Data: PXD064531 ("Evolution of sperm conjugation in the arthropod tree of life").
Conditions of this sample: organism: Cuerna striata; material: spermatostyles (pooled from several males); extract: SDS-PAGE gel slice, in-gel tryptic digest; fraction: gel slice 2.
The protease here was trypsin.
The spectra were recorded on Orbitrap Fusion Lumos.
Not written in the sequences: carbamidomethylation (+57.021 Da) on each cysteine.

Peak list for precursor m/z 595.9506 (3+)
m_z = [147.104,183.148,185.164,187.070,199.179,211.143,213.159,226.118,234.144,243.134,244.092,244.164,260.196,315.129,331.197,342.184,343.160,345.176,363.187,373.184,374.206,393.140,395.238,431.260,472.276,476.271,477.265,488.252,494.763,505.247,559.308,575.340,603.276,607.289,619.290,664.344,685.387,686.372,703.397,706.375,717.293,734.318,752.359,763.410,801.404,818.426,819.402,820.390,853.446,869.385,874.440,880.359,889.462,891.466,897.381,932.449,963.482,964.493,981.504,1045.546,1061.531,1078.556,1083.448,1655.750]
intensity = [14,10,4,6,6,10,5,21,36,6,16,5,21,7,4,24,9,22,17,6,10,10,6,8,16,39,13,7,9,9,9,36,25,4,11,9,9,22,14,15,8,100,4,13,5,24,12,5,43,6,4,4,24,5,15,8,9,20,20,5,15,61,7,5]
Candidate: MPLYNDYADQVLESK
Confidence: 98%
Modifications: none
Formula: C79H120N18O27S
Calculated mass: 1784.8291 Da
Bonds covered: 11 of 14
Precursor neutral mass: 1784.830 Da
Order taken from the database: M1-L3, S14-K15
Annotated peaks: 185.164 internal-VL-CO | 187.070 internal-AD | 213.159 internal-VL | 234.144 y2 | 243.134 internal-LE | 244.092 internal-DQ | 315.129 internal-ADQ | 342.184 b3 | 343.160 internal-DQV | 345.176 y3-H2O | 363.187 y3 | 374.206 internal-PLY | 393.140 internal-YND | 476.271 y4 | 488.252 internal-PLYN | 505.247 b4 | 575.340 y5 | 603.276 internal-PLYND | 619.290 b5 | 685.387 y6-H2O | 686.372 y6-NH3 | 703.397 y6 | 717.293 b6-NH3 | 734.318 b6 | 801.404 y7-NH3 | 818.426 y7 | 869.385 a7 | 880.359 b7-NH3 | 889.462 y8 | 897.381 b7 | 1083.448 b9
Probably mixed in: IPQFFSPDLK [z=2] - 211.143 b2 | 260.196 y2 | 472.276 y4 | 559.308 y5 | 706.375 y6 | 853.446 y7 | 932.449 b8 | 981.504 y8 | 1078.556 y9